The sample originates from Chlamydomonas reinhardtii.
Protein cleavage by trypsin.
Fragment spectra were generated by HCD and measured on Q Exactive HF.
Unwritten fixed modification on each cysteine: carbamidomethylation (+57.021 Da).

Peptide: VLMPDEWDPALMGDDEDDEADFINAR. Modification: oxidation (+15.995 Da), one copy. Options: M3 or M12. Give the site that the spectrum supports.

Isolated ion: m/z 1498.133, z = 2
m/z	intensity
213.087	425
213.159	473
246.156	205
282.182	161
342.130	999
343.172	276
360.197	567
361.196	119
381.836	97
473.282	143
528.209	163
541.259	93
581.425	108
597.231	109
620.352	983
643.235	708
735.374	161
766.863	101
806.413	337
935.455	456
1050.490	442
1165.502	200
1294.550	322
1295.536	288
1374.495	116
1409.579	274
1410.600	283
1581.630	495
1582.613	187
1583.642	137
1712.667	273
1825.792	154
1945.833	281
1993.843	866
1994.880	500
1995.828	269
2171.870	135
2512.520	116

M3 carries the modification: VLM(ox)PDEWDPALMGDDEDDEADFINAR. There is a fit between y15 at 1712.667 and y18 at 1993.843 and M3, and none between y15 at 1712.667 and y18 at 1993.843 and M12.

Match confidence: 0.95
Labelled peaks: int(PD) = 213.087, b2 = 213.159, y2 = 246.156, int(PAL) = 282.182, int(PDE) = 342.130, y3-NH3 = 343.172, b3 = 360.197, y4 = 473.282, int(PDEW) = 528.209, y5 = 620.352, int(PDEWD) = 643.235, y6 = 735.374, y7 = 806.413, y8 = 935.455, y9 = 1050.490, y10 = 1165.502, y11 = 1294.550, y12 = 1409.579, y14 = 1581.630, y15 = 1712.667, y18 = 1993.843